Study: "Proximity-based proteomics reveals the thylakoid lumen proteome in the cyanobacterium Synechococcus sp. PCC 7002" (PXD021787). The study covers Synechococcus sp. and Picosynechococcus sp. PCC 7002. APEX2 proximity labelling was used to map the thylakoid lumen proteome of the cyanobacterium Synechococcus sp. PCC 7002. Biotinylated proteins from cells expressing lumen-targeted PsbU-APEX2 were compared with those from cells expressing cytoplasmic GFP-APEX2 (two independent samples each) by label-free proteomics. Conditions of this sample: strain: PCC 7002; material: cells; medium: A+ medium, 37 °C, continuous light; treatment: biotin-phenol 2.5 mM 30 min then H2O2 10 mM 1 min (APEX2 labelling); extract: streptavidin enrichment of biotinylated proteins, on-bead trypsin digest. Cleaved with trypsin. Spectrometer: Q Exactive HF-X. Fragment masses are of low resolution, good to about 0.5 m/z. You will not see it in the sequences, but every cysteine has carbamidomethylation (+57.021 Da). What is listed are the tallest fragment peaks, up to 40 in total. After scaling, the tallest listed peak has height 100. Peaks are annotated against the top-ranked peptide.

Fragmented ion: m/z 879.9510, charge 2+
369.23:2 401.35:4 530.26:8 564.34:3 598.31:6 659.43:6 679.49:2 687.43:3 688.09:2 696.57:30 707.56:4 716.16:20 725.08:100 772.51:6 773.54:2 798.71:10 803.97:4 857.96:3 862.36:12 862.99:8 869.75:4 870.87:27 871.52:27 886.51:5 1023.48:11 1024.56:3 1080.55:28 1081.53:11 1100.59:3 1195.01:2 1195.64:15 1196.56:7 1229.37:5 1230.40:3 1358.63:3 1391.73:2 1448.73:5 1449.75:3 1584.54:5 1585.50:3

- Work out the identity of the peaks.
  y3+ at 401.35; y4+ at 530.26; y5+ at 659.43; y6+ at 772.51; y7+ at 886.51; y8+ at 1023.48; y9+ at 1080.55; y10+ at 1195.64; y10++ at 598.31; y12+ at 1391.73; y12++ at 696.57; y13+ at 1448.73; y13++ at 725.08; y14++ at 798.71; b5+ at 564.34; b6+ at 679.49; b10+ at 1100.59; b11+ at 1229.37; b12+ at 1358.63; y12-H2O++ at 687.43; y13-H2O++ at 716.16; precursor-H2O++ at 870.87; y6+ iso1 at 773.54; y8+ iso1 at 1024.56; y9+ iso1 at 1081.53; y10+ iso1 at 1196.56; b11+ iso1 at 1230.40; y13+ iso1 at 1449.75

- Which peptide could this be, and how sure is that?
  YFGPVDGHNLEELIR (fairly high)

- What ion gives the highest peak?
  For m/z 725.08, the assignment is y13++: the last 13 residues (GPVDGHNLEELIR), charge 2+.

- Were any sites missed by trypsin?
  No site was missed.